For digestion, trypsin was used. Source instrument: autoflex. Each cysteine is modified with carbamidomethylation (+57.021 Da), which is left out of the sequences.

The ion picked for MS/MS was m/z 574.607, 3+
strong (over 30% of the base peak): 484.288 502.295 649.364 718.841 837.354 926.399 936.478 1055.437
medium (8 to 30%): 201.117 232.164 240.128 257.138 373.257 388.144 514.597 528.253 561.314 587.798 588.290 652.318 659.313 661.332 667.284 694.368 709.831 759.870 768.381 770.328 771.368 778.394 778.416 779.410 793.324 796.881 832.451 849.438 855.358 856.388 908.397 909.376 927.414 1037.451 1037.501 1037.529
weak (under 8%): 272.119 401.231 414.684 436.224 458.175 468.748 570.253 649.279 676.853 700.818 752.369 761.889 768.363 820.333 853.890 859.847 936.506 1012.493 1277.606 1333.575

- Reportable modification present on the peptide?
  No, none to report.

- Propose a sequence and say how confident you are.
  #1 EGVDFHTSAEFEVVR, 0.99

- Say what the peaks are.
  - 373.257: y3
- 468.748: y8²⁺
- 484.288: y4-H2O
- 502.295: y4
- 587.798: y10²⁺
- 649.364: y5
- 652.318: y11-H2O²⁺
- 661.332: y11²⁺
- 667.284: b6-H2O
- 709.831: y12-H2O²⁺
- 718.841: y12²⁺
- 759.870: y13-NH3²⁺
- 768.381: y13²⁺
- 778.416: y6
- 796.881: y14²⁺
- 849.438: y7
- 855.358: b8-H2O
- 926.399: b9-H2O
- 936.478: y8
- 1037.529: y9
- 1055.437: b10-H2O

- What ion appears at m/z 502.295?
  mz=502.295; ion=y4; description=the last 4 residues (EVVR), charge 1+

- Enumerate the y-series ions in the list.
  y3, y4, y5, y6, y7, y8, y9, y10, y11, y12, y13 and y14.